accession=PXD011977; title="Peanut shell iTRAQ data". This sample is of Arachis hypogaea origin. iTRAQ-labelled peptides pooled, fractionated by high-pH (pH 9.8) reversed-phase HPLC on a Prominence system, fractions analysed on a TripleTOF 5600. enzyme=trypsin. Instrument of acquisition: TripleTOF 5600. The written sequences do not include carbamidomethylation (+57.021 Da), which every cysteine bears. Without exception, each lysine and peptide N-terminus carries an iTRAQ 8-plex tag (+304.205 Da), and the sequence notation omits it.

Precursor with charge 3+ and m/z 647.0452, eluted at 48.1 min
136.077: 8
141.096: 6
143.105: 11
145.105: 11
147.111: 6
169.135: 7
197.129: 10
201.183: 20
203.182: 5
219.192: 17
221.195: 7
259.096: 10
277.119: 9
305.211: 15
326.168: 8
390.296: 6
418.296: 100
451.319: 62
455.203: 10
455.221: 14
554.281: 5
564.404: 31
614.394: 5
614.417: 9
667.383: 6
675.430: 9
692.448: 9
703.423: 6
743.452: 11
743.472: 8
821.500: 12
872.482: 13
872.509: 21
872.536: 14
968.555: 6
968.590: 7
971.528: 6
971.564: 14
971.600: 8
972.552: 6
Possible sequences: {"IPVEEVFEQLK": "99%"}
Share of listed intensity explained: 61% | Cleavages seen: 9 of 10 | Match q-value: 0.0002 | Protein match: Plasma membrane ATPase (Ahy_A04g020463, A0A445DHT1) | Location: 23-33 | Precursor neutral mass: 1938.114 Da
Ions assigned: 197.129 = PV internal, 277.119 = FE internal, 305.211 = intact tag, 326.168 = PVE internal, 390.296 = a1, 418.296 = b1, 451.319 = y1, 554.281 = PVEEV internal, 564.404 = y2, 614.417 = b3, 675.430 = y3-NH3, 692.448 = y3, 743.452 = b4, 821.500 = y4, 872.509 = b5, 968.555 = y5, 971.564 = b6